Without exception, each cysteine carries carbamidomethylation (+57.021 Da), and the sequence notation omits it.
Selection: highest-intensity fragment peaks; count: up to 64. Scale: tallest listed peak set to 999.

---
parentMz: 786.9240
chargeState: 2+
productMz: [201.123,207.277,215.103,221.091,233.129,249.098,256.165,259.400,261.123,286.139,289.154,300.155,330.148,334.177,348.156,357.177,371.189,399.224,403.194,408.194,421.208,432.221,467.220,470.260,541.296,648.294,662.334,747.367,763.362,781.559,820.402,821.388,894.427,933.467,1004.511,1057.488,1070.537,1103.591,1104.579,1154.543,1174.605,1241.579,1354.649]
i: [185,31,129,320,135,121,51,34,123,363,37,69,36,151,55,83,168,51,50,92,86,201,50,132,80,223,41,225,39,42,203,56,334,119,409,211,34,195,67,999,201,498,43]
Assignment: VDALAVAIGTSHGAYK (99%)
Modified residues: none
Formula: C70H113N19O22
Theoretical neutral mass: 1571.8308 Da
Precursor mass error: +1.7 ppm
Matched intensity: 33%
Source protein: Fructose-1,6-bisphosphate aldolase (fba, A0ABT6EY23)
Position in protein: 187-202
Observed mass: 1571.833 Da
Specificity: one end was not made by the enzyme
Order not fixed by the main ion series: V1-D2, S11-K16
Assignments: 215.103 = b2 | 256.165 = internal ALA | 286.139 = b3 | 300.155 = internal DAL | 371.189 = internal DALA | 399.224 = b4 | 421.208 = y4-NH3 | 470.260 = b5 | 662.334 = y6 | 763.362 = y7 | 820.402 = y8 | 933.467 = y9 | 1004.511 = y10 | 1103.591 = y11 | 1174.605 = y12

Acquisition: Species in the dataset: Synechococcus sp. and Picosynechococcus sp. PCC 7002. APEX2 proximity labelling was used to map the thylakoid lumen proteome of the cyanobacterium Synechococcus sp. PCC 7002. Biotinylated proteins from cells expressing lumen-targeted PsbU-APEX2 were compared with those from cells expressing cytoplasmic GFP-APEX2 (two independent samples each) by label-free proteomics. Conditions of this sample: strain: PCC 7002; material: cells; medium: A+ medium, 37 °C, continuous light; treatment: biotin-phenol 2.5 mM 30 min then H2O2 10 mM 1 min (APEX2 labelling); extract: streptavidin enrichment of biotinylated proteins, on-bead trypsin digest. The protein sample was treated with trypsin for digestion. Instrument of acquisition: Q Exactive HF-X. Fragment m/z values are singly charged equivalents where a charge could be assigned, and as recorded otherwise.